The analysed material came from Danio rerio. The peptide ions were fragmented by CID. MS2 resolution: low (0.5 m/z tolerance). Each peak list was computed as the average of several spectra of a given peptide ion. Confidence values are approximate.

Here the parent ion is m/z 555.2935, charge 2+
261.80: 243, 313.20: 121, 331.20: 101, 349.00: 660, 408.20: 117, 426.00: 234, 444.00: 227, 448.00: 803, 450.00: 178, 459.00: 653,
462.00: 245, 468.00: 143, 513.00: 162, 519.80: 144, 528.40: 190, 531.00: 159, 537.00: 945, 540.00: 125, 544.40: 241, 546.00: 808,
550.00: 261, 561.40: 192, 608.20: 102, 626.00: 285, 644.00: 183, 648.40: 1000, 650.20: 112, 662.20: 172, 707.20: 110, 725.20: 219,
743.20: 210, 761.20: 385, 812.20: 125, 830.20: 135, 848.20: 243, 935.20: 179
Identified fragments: 261.80 b3 or y2 | 349.00 y3 or b4 | 444.00 b5-H2O | 448.00 y4 | 462.00 b5 | 468.00 y9++ | 531.00 b6-H2O | 546.00 parent-H2O++ | 644.00 b7-H2O | 648.40 y6 | 662.20 b7 | 743.20 b8-H2O or y7-H2O | 761.20 y7 | 830.20 b9-H2O or y8-H2O | 848.20 y8 or b9 | 935.20 y9 or b10
Interpretation: SSSSLSIVSSR (prob. 99%)